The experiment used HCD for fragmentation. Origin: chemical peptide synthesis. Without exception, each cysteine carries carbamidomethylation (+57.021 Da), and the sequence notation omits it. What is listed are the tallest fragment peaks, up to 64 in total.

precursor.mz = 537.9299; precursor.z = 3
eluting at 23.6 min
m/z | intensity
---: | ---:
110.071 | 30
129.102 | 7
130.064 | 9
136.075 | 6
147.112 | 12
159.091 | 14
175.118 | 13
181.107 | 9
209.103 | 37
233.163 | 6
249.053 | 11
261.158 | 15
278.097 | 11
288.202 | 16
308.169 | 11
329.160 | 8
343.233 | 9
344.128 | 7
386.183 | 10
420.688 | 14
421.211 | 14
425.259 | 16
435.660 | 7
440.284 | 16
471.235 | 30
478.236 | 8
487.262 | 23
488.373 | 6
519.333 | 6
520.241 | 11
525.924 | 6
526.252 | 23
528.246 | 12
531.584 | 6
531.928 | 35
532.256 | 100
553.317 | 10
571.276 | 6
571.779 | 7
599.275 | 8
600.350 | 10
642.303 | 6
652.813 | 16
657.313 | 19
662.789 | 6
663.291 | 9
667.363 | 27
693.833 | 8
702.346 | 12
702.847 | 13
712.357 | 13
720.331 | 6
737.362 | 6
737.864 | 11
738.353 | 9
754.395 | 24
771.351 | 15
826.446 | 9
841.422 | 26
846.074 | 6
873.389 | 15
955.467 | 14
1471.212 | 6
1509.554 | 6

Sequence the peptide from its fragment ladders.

Charge 3+ and m/z 537.9299 put the neutral mass of the precursor at 1610.768 Da.

y series, reading in from the C-terminus, initial value water plus a proton (19.018):
y1 175.118: +156.100 = R
y2 288.202: +113.084 = L/I
y3 425.259: +137.057 = H
y4 553.317: +128.058 = Q
y5 667.363: +114.046 = N
y6 754.395: +87.032 = S
y7 841.422: +87.027 = S
y8 955.467: +114.045 = N
Difference between MH+ and the last y ion: 656.31 = an unresolved gap

b series, N-terminal end first, starting from the mass of a proton (1.007):
b2 209.103: +208.096 = possibly A + H
b3 308.169: +99.066 = V
b4 471.235: +163.066 = Y
b5 657.313: +186.078 = W
b6 771.351: +114.038 = N

From these steps alone: <208.096>VYWNSSNQHLR. Mass does not tell L from I, so L stands for either.

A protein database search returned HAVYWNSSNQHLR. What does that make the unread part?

208.096 = HA (calculated 208.096)
Total: 1610.770 Da calculated, 1610.768 Da from the precursor.

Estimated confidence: 0.99
Assignments: 110.071 immonium H, 136.075 immonium Y, 159.091 immonium W, 175.118 y1, 181.107 a2, 209.103 b2, 288.202 y2, 308.169 b3, 329.160 b5++, 386.183 b6++, 420.688 b7-H2O++, 421.211 y7++, 425.259 y3, 471.235 b4, 478.236 y8++, 531.928 p-H2O+++, 532.256 p-NH3+++, 553.317 y4, 571.276 y9++, 571.779 y9++ 13C, 652.813 y10++, 657.313 b5, 662.789 b11++, 663.291 b11++ 13C, 667.363 y5, 693.833 y11-NH3++, 702.346 y11++, 702.847 y11++ 13C, 737.362 y6-NH3, 737.864 y12++, 754.395 y6, 771.351 b6, 841.422 y7, 955.467 y8